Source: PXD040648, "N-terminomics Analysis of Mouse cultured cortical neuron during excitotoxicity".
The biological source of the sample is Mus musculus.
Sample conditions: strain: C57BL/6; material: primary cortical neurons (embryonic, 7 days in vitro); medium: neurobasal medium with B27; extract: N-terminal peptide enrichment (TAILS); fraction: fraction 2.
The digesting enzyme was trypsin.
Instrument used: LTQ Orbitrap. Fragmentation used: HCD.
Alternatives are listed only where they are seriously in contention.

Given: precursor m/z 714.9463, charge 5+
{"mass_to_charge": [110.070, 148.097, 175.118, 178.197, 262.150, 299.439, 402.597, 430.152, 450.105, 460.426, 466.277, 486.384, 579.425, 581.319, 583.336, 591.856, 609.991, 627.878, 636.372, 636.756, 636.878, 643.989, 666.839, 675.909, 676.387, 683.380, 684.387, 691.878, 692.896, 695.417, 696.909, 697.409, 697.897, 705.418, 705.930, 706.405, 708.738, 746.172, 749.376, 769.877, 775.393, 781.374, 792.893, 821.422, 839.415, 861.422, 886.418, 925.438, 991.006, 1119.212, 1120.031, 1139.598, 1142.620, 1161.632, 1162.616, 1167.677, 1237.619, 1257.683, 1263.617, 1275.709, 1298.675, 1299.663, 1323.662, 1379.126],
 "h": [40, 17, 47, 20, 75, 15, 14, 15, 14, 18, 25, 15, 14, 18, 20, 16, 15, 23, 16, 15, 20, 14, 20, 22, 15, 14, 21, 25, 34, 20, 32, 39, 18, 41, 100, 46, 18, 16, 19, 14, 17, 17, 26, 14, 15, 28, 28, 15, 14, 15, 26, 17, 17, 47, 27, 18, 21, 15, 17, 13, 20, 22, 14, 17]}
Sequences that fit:
  [Dimethyl]-SSEEQK[Dimethyl]QQPPHSSSQQHSETQGPEFSRPPPR 40%
Marked peaks: 110.070: imm. H | 175.118: y1+ | 466.277: y4+ | 666.839: b11++ | 749.376: y13++ | 792.893: y14++ | 925.438: b16++ | 1120.031: y20++ | 1139.598: y10+